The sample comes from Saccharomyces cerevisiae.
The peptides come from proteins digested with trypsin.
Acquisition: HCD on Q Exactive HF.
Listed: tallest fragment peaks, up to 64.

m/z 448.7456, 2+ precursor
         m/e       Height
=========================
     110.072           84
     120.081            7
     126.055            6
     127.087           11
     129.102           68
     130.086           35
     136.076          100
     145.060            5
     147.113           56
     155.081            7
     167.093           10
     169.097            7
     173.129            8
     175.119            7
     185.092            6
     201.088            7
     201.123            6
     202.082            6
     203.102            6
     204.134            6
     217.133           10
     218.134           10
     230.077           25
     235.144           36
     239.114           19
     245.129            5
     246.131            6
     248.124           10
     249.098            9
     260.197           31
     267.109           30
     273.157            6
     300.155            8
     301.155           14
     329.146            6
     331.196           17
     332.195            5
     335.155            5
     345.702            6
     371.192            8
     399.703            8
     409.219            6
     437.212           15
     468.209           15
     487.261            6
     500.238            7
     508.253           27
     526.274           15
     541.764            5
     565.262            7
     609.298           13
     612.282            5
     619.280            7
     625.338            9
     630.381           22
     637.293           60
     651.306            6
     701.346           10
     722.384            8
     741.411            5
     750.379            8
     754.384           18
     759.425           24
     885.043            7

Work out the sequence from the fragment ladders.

Neutral precursor mass: 895.477 Da, from m/z 448.7456 at charge 2+.

Here is the y series, read from the C-terminus and starting from water plus a proton (19.018):
y1 147.113: +128.095 = K
y2 260.197: +113.084 = L/I
y ion 630.381: +370.184 = a stretch of undetermined residues
y ion 759.425: +129.044 = E
End of the y ladder to MH+: 137.06 = H

Start at 1.007 (a proton) and follow the b series from the N-terminus:
b2 267.109: +266.102 = a gap consistent with E + H
b4 437.212: +170.103 = a gap consistent with A + V, or G + L/I
b5 508.253: +71.041 = A
b6 637.293: +129.040 = E
b7 750.379: +113.086 = L/I
Spacing between the final b ion and MH+ minus water: 128.09 = K

Combined: HE[170.103]AELK. These steps give only the mass of each gap. L = Leu or Ile.

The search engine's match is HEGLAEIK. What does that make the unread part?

The gap of 170.103 is GL, calculated 170.106.
Its calculated mass is 895.476 Da, and the precursor gives 895.477.

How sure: 0.99
Marked peaks:
110.072: imm. H
129.102: y1-H2O
130.086: y1-NH3
147.113: y1
201.088: internal-AE
239.114: a2
249.098: b2-H2O
260.197: y2
267.109: b2
300.155: internal-EGL
371.192: internal-EGLA
409.219: a4
437.212: b4
508.253: b5
609.298: a6
619.280: b6-H2O
630.381: y6
637.293: b6
722.384: a7
741.411: y7-H2O
750.379: b7
759.425: y7